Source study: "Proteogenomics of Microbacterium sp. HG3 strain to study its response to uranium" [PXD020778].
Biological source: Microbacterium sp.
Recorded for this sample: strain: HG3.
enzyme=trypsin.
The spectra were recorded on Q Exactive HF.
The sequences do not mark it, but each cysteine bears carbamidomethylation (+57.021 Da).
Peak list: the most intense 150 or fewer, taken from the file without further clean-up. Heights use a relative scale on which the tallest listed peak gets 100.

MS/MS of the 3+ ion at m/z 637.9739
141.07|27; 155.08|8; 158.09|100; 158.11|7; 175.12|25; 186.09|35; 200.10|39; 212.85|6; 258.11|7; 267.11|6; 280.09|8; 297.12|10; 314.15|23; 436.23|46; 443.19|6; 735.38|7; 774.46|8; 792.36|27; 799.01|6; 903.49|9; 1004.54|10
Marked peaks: 158.09 [a2]; 175.12 [y1]; 186.09 [b2]; 200.10 [int(AQ)]; 258.11 [int(QE)]; 267.11 [int(HE)]; 297.12 [b3-17]; 314.15 [b3]; 436.23 [y3]; 443.19 [b4]; 792.36 [y7]
Likeliest peptide: NAQEAHEAIRPSGDNFR - 90%
Modifications: none; Elemental formula: C79H122N28O28; Cleavages seen: 6 of 16; Observed mass: 1910.900 Da